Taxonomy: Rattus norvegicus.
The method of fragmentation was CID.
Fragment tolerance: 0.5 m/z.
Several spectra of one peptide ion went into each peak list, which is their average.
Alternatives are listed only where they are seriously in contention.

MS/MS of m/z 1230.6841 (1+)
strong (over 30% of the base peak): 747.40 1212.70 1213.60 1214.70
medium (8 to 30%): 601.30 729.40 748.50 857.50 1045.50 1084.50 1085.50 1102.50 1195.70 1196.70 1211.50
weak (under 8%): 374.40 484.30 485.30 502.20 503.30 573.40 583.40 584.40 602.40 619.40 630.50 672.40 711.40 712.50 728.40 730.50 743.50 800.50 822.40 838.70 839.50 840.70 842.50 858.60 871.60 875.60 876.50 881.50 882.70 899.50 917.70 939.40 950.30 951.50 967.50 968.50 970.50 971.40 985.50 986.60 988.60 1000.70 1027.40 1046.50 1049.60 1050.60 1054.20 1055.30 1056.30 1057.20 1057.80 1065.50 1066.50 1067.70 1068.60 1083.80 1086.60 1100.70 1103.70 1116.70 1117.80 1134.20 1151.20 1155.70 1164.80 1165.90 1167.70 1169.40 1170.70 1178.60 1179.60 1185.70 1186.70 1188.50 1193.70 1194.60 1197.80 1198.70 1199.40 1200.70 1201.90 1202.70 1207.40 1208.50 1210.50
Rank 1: NAGLKPFEQVK
Reliability: secure, 99%
Close rivals: none
PTMs: none
Calculated mass: 1229.6768 Da
Backbone bonds with an ion: 3 of 10
Protein: Long-chain-fatty-acid--CoA ligase 1 (Acsl1, P18163)
Organism: Rattus norvegicus
Peak annotations: 729.40 y6-H2O, 730.50 y6-H2O M+1, 747.40 y6, 748.50 y6 M+1, 857.50 b8 or y7-H2O, 1045.50 y9, 1046.50 y9 M+1, 1084.50 b10, 1085.50 b10 M+1, 1212.70 p-H2O, 1213.60 p-NH3